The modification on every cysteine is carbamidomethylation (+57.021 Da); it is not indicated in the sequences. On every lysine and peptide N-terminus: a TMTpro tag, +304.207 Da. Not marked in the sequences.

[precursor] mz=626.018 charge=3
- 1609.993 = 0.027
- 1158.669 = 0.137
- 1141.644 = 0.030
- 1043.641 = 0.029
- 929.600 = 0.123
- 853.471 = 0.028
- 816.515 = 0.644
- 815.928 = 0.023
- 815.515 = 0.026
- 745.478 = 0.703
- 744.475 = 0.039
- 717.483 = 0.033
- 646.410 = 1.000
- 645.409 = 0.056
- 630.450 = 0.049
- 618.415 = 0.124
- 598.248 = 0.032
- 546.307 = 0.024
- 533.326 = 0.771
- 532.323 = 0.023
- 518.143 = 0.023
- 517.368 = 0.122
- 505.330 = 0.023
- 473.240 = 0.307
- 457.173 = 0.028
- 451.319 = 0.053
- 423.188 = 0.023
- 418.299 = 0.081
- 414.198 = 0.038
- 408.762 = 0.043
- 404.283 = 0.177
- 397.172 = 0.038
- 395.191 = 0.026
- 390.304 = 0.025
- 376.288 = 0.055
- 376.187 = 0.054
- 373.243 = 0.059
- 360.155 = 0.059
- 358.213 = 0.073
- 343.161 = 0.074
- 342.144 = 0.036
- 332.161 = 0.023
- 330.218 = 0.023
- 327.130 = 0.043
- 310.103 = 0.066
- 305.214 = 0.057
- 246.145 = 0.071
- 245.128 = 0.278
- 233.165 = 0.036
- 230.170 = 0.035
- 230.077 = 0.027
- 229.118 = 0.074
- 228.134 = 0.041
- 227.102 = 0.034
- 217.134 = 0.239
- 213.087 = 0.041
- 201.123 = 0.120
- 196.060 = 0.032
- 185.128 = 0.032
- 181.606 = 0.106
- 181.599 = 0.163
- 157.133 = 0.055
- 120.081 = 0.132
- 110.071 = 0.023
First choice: VEIVAINDPFIDLN
Conf.: 99%
Modifications: only the fixed ones
Elemental formula: C80[13C]7H139N17[15N]2O26
Calculated monoisotopic mass: 1875.0314 Da
Matched intensity: 78%
Bond coverage: 9 of 13
Peak assignments: 246.145 is y2, 404.283 is b1, 533.326 is b2, 646.410 is b3, 745.478 is b4, 816.515 is b5, 929.600 is b6, 1043.641 is b7, 1158.669 is b8, 228.134 is y2-H2O, 229.118 is y2-NH3, 343.161 is y3-H2O, 1141.644 is b8-NH3, 376.288 is a1, 505.330 is a2, 618.415 is a3, 717.483 is a4, 157.133 is int(AI-CO), 185.128 is int(AI), 213.087 is int(DP), 217.134 is int(PF-CO), 230.077 is int(ND), 245.128 is int(PF), 327.130 is int(NDP), 358.213 is int(PFI), 360.155 is int(DPF), 376.187 is int(FID), 414.198 is int(AIND), 473.240 is int(DPFI), 120.081 is immonium F, 305.214 is whole tag

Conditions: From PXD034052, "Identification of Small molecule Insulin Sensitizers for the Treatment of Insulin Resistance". The biological source of the sample is Mus musculus. Sample conditions: multiplex: pooled TMTpro-16plex channels of mixed experimental conditions. enzyme=trypsin. Data were collected with HCD fragmentation on Orbitrap Eclipse.